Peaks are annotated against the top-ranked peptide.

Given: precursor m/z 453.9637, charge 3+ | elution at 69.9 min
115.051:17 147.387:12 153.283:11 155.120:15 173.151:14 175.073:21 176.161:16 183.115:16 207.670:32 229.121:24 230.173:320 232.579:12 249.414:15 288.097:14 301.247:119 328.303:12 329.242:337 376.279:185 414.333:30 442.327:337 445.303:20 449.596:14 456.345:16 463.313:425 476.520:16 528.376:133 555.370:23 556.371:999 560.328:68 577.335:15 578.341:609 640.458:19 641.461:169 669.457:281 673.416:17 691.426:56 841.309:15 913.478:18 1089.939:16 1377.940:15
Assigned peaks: 376.279: y1 +K(tmt), 463.313: y2 +S, 578.341: y3 +D, 691.426: y4 +I, 329.242: b1 +(tmt)-V, 442.327: b2 +I, 556.371: b3 +N, 669.457: b4 +L, 445.303: y2-H2O, 560.328: y3-H2O, 673.416: y4-H2O, 301.247: a1, 414.333: a2, 528.376: a3, 641.461: a4, 229.121: internal ID, 230.173: whole tag
Peptide candidates: {"(tmt)-VINLIDSK(tmt)": "confident"}
Modified residues: a TMT 6/10/11-plex tag on the N-terminus and a TMT 6/10/11-plex tag on K8
Elemental formula: C56[13C]8H112N12[15N]2O17
Monoisotopic mass: 1358.8539 Da
Explained intensity: 92%
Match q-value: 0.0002
Precursor neutral mass: 1358.869 Da
Order not fixed by the main ion series: none

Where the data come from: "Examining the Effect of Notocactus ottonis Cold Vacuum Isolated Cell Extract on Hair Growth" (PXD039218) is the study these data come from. The protein sample was treated with trypsin for digestion. The spectra come from Q Exactive, and fragmentation was by HCD.